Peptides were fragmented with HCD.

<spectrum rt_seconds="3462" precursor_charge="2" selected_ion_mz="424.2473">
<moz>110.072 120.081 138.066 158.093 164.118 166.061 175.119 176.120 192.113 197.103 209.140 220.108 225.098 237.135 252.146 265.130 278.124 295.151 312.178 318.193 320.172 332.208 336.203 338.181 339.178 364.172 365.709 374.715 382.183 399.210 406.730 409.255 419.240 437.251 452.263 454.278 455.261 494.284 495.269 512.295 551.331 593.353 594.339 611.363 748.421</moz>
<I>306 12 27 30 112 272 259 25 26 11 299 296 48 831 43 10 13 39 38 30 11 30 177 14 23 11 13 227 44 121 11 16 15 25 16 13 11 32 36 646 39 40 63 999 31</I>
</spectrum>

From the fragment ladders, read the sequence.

The precursor sits at m/z 424.2473 with charge 2+, so the neutral mass is 846.480 Da.

y-ion ladder, read starting at the C-terminus, from H2O plus a proton (19.018):
y1 175.119: +156.101 = R
y2 312.178: +137.059 = H
y3 399.210: +87.032 = S
y4 512.295: +113.085 = L/I
y5 611.363: +99.068 = V
y6 748.421: +137.058 = H
Delta mass, final y ion to intact peptide (MH+): 99.07 = V

b series, read from the N-terminus, beginning at a proton (1.007):
b2 237.135: +236.128 = possibly H + V (order not shown)
b3 336.203: +99.068 = V

The peptide in the match is VHVLSHR, at 846.482 Da by calculation. These steps cannot tell L from I.

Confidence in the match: 99%
Peak identities: 110.072 (immonium H), 158.093 (y1-NH3), 175.119 (y1), 197.103 (int SH-CO), 209.140 (a2), 225.098 (int SH), 237.135 (b2), 295.151 (y2-NH3), 312.178 (y2), 318.193 (b3-H2O), 320.172 (int LSH-H2O), 336.203 (b3), 338.181 (int LSH), 365.709 (y6-H2O^2), 374.715 (y6^2), 382.183 (y3-NH3), 399.210 (y3), 437.251 (int HVLS), 494.284 (y4-H2O), 495.269 (y4-NH3), 512.295 (y4), 593.353 (y5-H2O), 594.339 (y5-NH3), 611.363 (y5), 748.421 (y6)